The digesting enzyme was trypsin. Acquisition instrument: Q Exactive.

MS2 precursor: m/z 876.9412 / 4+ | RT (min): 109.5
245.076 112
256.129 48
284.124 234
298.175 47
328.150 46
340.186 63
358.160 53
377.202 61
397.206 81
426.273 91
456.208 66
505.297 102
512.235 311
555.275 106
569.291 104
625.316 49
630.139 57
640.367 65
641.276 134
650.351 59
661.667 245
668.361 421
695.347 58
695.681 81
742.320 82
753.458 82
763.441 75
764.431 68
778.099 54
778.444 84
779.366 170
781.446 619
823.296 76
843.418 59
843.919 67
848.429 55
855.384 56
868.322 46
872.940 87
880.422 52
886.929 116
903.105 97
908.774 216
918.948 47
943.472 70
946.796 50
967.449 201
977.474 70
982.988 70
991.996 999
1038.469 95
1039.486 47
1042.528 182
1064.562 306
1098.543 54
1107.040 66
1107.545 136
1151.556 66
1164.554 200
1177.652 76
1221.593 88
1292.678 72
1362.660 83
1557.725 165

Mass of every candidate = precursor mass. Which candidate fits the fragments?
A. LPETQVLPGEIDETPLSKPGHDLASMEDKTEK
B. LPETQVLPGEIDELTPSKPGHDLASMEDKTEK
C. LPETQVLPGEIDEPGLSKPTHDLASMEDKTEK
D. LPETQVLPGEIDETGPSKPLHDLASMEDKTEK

LPETQVLPGEIDETPLSKPGHDLASMEDKTEK, candidate A. Tally of matched b and y ions: 26 for A, 23 for B, 19 for C and 21 for D.

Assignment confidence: confident, 99%
Peak annotations: y3 +TEK 377.202 | y4 +K 505.297 | y7 +MED 880.422 | y8 +S 967.449 | y9 +A 1038.469 | y10 +L 1151.556 | y14 1557.725 | y14 2+ 779.366 | y15 2+ +K 843.418 | y16 2+ +S 886.929 | y17 2+ +L 943.472 | y18 2+ +P 991.996 | y18 3+ 661.667 | y19 2+ +T 1042.528 | y19 3+ 695.347 | y20 2+ +E 1107.040 | y21 2+ +D 1164.554 | y25 2+ 1362.660 | y25 3+ 908.774 | b3 +LPE 340.186 | b5 +TQ 569.291 | b6 +V 668.361 | b7 +L 781.446 | b10 +PGE 1064.562 | b11 +I 1177.652 | b12 +D 1292.678 | y18-H2O 2+ 982.988 | y20-NH3 2+ 1098.543 | b6-H2O 650.351 | b7-H2O 763.441 | b7-NH3 764.431 | a6 640.367 | int DE 245.076 | int PGE 284.124 | int PLS 298.175 | int PET 328.150 | int EID 358.160 | int LPGE 397.206 | int PLSK 426.273 | int PETQ 456.208 | int PGEID 512.235 | int PETQV 555.275 | int PGEIDE 641.276 | y19 3+ isotope 695.681 | y15 2+ isotope 843.919 | y20 2+ isotope 1107.545